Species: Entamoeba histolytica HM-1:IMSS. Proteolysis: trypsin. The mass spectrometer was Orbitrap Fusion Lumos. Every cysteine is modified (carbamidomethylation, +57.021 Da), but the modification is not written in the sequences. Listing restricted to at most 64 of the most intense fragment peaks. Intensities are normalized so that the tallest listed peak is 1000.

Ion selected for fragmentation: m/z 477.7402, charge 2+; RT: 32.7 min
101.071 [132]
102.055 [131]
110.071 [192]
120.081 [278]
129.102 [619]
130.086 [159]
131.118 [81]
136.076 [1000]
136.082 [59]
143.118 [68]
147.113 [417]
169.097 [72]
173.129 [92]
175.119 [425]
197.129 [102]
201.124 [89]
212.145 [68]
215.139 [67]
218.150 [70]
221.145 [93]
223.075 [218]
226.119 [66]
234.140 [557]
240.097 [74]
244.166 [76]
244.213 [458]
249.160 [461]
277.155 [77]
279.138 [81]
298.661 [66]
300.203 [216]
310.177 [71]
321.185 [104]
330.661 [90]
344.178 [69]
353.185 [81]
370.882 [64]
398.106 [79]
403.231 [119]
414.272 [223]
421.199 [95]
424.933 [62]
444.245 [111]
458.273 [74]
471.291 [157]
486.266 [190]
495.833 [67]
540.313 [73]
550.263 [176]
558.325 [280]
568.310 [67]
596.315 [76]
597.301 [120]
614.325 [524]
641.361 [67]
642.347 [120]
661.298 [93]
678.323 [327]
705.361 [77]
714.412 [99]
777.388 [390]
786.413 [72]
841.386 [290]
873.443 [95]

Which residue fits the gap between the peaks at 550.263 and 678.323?
Measured gap 128.060 versus residue mass 128.059: a match to glutamine (Q).

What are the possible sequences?
IYQM[Oxidation]LDR
P(correct): 0.99

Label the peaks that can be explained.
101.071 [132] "imm. Q"
102.055 [131] "none"
110.071 [192] "none"
120.081 [278] "none"
129.102 [619] "none"
130.086 [159] "none"
131.118 [81] "none"
136.076 [1000] "imm. Y"
136.082 [59] "none"
143.118 [68] "none"
147.113 [417] "none"
169.097 [72] "none"
173.129 [92] "none"
175.119 [425] "y1"
197.129 [102] "none"
201.124 [89] "none"
212.145 [68] "none"
215.139 [67] "none"
218.150 [70] "none"
221.145 [93] "none"
223.075 [218] "none"
226.119 [66] "none"
234.140 [557] "none"
240.097 [74] "none"
244.166 [76] "none"
244.213 [458] "none"
249.160 [461] "a2"
277.155 [77] "b2"
279.138 [81] "none"
298.661 [66] "none"
300.203 [216] "none"
310.177 [71] "none"
321.185 [104] "none"
330.661 [90] "y5-H2O++"
344.178 [69] "none"
353.185 [81] "none"
370.882 [64] "none"
398.106 [79] "none"
403.231 [119] "y3"
414.272 [223] "none"
421.199 [95] "y6++"
424.933 [62] "none"
444.245 [111] "none"
458.273 [74] "none"
471.291 [157] "none"
486.266 [190] "y4-CH4SO"
495.833 [67] "none"
540.313 [73] "none"
550.263 [176] "y4"
558.325 [280] "none"
568.310 [67] "none"
596.315 [76] "none"
597.301 [120] "none"
614.325 [524] "y5-CH4SO"
641.361 [67] "none"
642.347 [120] "none"
661.298 [93] "y5-NH3"
678.323 [327] "y5"
705.361 [77] "none"
714.412 [99] "none"
777.388 [390] "y6-CH4SO"
786.413 [72] "none"
841.386 [290] "y6"
873.443 [95] "none"

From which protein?
RNA polymerase II subunit A C-terminal domain phosphatase SSU72 (EHI_027340, C4M1T3), residues 88 to 94.

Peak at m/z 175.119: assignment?
m/z 175.119 = y1; the last residue (R), charge 1+.